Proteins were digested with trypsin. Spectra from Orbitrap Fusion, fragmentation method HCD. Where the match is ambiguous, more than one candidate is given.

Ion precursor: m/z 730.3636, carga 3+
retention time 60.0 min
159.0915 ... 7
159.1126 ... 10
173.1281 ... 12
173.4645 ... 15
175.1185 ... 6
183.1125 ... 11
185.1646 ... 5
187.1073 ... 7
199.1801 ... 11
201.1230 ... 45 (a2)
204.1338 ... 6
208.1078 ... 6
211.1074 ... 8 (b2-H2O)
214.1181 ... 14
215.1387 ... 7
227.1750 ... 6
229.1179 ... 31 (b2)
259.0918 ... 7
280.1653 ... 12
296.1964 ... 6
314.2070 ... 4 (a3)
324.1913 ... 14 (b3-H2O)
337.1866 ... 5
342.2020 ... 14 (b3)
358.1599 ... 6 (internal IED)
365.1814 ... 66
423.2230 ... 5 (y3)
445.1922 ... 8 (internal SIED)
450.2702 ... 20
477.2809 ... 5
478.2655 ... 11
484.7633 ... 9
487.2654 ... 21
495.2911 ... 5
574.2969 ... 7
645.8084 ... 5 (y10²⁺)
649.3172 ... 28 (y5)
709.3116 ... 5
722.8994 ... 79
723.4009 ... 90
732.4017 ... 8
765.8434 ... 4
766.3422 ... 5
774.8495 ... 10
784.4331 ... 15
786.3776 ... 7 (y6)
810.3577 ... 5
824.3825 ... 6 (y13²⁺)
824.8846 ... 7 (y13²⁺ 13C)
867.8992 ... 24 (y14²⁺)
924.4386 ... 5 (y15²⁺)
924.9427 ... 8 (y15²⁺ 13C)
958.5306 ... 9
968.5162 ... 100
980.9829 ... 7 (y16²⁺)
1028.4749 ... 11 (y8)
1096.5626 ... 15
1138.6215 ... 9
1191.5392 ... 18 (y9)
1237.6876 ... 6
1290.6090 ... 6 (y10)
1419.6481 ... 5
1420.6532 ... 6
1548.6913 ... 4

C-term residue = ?
Lysine, K.

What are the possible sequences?
* EVLLSIEDVYNQHPEFEK 99%

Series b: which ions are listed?
b2 and b3.

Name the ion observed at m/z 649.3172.
The peak at m/z 649.3172 is assigned to y5, which represents the last 5 residues (PEFEK), charge 1+.

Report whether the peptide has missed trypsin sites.
No missed sites.